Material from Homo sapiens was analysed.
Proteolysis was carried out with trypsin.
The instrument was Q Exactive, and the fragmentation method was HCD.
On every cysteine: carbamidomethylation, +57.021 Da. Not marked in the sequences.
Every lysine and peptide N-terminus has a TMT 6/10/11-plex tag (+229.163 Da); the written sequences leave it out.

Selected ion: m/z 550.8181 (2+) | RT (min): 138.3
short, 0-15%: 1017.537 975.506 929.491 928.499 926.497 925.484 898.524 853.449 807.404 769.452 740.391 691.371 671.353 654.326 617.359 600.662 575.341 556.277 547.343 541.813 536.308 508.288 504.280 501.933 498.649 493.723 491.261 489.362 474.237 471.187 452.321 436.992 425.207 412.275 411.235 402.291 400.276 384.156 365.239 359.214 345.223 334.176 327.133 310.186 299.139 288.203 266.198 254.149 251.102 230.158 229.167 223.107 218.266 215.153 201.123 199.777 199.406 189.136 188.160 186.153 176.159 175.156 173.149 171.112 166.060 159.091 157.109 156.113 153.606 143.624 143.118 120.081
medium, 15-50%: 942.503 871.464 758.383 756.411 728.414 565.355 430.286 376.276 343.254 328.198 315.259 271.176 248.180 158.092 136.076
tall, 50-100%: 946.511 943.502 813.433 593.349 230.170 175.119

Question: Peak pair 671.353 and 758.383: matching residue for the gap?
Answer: A gap of 87.030 fits serine (S), residue mass 87.032.

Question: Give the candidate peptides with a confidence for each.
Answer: LSYYGLR [near certain, 99%]

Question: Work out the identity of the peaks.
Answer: {"Y immonium": 136.08, "internal GL-CO": 143.12, "y1-H2O": 157.11, "y1-NH3": 158.09, "internal GL": 171.11, "y1": 175.12, "internal SY-CO": 223.11, "whole tag": 230.17, "internal SY": 251.10, "y2-NH3": 271.18, "y2": 288.20, "internal YY-CO": 299.14, "a1": 315.26, "internal YY": 327.13, "y3-NH3": 328.20, "internal YGL": 334.18, "b1": 343.25, "y3": 345.22, "internal YYG": 384.16, "a2": 402.29, "b2-H2O": 412.28, "b2": 430.29, "internal SYYG": 471.19, "y4-NH3": 491.26, "y4": 508.29, "p-H2O^2": 541.81, "a3": 565.36, "b3-H2O": 575.34, "b3": 593.35, "y5-NH3": 654.33, "y5": 671.35, "a4": 728.41, "b4": 756.41, "y6": 758.38, "b5": 813.43}